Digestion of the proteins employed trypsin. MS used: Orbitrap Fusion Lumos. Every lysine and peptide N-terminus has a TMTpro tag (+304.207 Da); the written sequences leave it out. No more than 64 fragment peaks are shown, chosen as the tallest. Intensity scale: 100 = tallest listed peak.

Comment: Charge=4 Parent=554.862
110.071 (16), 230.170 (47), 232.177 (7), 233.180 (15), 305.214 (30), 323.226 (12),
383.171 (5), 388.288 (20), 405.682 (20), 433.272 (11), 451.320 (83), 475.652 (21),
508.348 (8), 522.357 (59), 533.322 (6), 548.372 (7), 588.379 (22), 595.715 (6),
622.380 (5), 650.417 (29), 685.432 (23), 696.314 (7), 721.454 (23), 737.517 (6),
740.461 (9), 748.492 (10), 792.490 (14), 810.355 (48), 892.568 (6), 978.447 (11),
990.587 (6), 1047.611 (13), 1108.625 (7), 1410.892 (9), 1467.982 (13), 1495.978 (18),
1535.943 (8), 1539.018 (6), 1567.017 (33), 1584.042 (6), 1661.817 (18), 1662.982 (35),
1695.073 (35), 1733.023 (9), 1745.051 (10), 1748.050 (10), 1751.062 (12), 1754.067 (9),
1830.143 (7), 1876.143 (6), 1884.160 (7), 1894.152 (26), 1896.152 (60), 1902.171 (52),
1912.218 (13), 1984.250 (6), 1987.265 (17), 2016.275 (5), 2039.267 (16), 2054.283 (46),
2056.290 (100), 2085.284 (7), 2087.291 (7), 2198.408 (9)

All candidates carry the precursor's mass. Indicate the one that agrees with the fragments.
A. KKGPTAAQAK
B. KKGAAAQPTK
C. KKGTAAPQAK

(A)
Series b and y, matched ions: 14 for A, 5 for B and 9 for C.

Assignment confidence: 99%
Annotation: 451.320 is y1+, 522.357 is y2+, 1695.073 is b8+, 1567.017 is b7+, 305.214 is cleaved tag, 650.417 is y3+, 721.454 is y4+, 475.652 is b5+++, 1495.978 is b6+, 792.490 is y5+, 1467.982 is a6+, 1047.611 is y8+, 748.492 is b6++, 740.461 is y9++, 990.587 is y7+, 737.517 is b1+, 1539.018 is a7+